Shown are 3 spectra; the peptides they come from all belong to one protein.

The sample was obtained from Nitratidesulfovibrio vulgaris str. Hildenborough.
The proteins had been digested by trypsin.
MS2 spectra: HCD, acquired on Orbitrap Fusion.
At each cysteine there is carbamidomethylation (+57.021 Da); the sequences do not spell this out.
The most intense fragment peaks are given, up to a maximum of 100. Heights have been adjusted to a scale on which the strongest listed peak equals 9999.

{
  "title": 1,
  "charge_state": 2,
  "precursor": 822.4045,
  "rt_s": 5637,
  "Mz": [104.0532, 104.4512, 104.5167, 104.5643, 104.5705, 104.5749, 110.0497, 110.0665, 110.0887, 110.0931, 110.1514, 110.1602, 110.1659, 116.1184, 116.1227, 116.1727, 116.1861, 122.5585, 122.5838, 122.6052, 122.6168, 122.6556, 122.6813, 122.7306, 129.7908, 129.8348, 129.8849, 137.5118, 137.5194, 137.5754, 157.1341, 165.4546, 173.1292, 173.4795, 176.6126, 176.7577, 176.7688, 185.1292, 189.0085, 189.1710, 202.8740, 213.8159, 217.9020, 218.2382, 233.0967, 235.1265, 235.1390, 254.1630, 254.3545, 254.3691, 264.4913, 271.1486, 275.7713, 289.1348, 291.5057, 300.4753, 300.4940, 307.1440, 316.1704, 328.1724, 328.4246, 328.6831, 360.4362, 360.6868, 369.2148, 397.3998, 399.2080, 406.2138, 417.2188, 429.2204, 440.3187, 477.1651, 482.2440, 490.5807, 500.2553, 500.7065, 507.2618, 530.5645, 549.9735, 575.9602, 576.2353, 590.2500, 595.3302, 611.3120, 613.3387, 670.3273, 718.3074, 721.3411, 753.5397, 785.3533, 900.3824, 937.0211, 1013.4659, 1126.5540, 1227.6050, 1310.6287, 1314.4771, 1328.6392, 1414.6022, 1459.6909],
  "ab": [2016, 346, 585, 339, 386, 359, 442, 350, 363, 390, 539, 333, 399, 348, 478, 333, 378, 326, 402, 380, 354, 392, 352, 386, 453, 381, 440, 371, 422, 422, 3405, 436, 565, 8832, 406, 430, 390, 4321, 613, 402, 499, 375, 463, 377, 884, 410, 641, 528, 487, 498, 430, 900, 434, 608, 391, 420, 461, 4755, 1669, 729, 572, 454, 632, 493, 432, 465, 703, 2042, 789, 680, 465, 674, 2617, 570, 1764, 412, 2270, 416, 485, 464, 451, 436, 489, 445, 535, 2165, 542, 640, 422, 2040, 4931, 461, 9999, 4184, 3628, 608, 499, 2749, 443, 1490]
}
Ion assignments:
- y2 +CK, 307.1440
- y3 +V, 406.2138
- y4 +T, 507.2618
- y5 +Y, 670.3273
- y6 +D, 785.3533
- y7 +D, 900.3824
- y8 +L, 1013.4659
- y9 +I, 1126.5540
- y10 +T, 1227.6050
- y11 +T, 1328.6392
- y12 +M, 1459.6909
- b2 +AL, 185.1292
- b3 +M, 316.1704
- b4 +T, 417.2188
- y2-H2O, 289.1348
- y11-H2O, 1310.6287
- y12-H2O 2+, 721.3411
- b4-H2O, 399.2080
- b5-H2O, 500.2553
- b6-H2O, 613.3387
- a2, 157.1341
- internal-MT, 233.0967
- M immonium, 104.0532
Likeliest peptide: ALMTTILDDYTVCK [confident, 99%]

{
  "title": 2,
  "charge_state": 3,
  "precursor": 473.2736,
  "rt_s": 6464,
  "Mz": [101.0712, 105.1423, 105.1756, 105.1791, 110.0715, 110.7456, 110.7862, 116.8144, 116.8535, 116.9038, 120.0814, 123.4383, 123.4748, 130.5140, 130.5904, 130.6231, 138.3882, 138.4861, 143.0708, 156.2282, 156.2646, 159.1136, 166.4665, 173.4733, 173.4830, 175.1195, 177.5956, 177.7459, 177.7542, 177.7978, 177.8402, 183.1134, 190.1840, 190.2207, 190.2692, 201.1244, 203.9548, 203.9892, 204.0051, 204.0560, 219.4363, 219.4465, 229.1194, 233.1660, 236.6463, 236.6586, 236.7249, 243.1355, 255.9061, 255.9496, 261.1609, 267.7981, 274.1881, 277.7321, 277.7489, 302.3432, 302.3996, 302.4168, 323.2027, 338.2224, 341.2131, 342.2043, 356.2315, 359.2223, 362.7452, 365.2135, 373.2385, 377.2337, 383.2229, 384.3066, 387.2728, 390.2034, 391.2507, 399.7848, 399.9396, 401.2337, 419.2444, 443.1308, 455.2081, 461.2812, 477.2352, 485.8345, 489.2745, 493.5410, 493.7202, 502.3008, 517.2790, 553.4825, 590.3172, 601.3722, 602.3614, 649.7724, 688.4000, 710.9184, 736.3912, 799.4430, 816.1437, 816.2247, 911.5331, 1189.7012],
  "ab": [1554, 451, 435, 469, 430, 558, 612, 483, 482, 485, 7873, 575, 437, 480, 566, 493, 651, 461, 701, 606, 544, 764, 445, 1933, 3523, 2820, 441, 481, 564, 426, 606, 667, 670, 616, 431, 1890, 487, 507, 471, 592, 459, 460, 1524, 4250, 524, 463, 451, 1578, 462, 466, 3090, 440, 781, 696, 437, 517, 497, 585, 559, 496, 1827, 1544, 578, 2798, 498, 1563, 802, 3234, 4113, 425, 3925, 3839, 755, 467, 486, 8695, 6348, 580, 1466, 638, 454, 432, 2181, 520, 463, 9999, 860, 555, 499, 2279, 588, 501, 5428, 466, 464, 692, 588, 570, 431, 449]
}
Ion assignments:
- y1 +R, 175.1195
- y2 +V, 274.1881
- y3 +L, 387.2728
- y4 +D, 502.3008
- y5 +V, 601.3722
- y6 +S, 688.4000
- b2 +FL, 261.1609
- b3 +E, 390.2034
- b4 +V, 489.2745
- b5 +L, 602.3614
- y8-H2O, 911.5331
- b7-H2O, 799.4430
- a2, 233.1660
- a4, 461.2812
- internal-LEV, 342.2043
- Q immonium, 101.0712
- F immonium, 120.0814
Likeliest peptide: FLEVLQSVDLVR [confident, 99%]

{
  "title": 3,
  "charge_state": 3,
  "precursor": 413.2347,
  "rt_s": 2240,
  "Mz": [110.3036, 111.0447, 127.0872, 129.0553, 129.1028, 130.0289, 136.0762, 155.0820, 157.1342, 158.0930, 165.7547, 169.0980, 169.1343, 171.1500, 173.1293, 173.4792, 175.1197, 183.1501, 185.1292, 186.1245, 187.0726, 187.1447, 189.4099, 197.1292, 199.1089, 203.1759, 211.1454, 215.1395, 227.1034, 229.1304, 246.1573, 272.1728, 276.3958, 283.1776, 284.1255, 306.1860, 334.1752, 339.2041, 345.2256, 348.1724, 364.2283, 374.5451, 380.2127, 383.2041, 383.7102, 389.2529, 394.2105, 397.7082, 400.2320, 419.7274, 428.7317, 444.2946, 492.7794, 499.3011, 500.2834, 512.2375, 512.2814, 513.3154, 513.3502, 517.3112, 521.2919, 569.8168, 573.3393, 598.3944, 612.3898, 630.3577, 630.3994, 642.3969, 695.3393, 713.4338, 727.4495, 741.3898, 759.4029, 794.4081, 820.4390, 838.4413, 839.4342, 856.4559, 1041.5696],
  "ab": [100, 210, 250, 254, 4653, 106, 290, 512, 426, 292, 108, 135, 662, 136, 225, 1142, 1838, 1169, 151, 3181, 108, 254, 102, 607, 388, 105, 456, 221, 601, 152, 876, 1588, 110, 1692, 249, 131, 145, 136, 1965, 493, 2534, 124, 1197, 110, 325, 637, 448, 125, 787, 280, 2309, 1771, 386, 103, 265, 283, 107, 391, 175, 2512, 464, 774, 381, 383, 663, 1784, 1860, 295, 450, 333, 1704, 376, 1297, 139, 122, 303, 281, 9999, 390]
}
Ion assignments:
- y1 +R, 175.1197
- y2 +A, 246.1573
- y3 +V, 345.2256
- y4 +V, 444.2946
- y5 +E, 573.3393
- y6 +G, 630.3577
- y7 +E, 759.4029
- y8 +P, 856.4559
- y8 2+, 428.7317
- y9 2+ +K, 492.7794
- y10 +G, 1041.5696
- y10 2+, 521.2919
- y11 2+ +P, 569.8168
- y11 3+, 380.2127
- b2 +VP, 197.1292
- b8, 794.4081
- b8 2+, 397.7082
- y1-NH3, 158.0930
- y2-NH3, 229.1304
- y7-H2O, 741.3898
- y8-H2O, 838.4413
- y8-NH3, 839.4342
- y8-H2O 2+, 419.7274
- y10-H2O 2+, 512.2814
- a2, 169.1343
- internal-PG-CO, 127.0872
- internal-PG, 155.0820
- internal-GK, 186.1245
- internal-EG, 187.0726
- internal-PE-CO, 199.1089
- internal-PE, 227.1034
- internal-PGK, 283.1776
- internal-PEG, 284.1255
- internal-PEGEV, 512.2375
Likeliest peptide: VPGKPEGEVVAR [confident, 99%]

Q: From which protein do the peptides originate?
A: Ech hydrogenase, subunit EchE, putative (DVU_0430, Q72EY8).

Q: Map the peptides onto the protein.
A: ALMTTILDDYTVCK (181-194), FLEVLQSVDLVR (257-268), VPGKPEGEVVAR (283-294).

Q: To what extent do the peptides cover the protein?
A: In residues: 38 of 358, or 11%.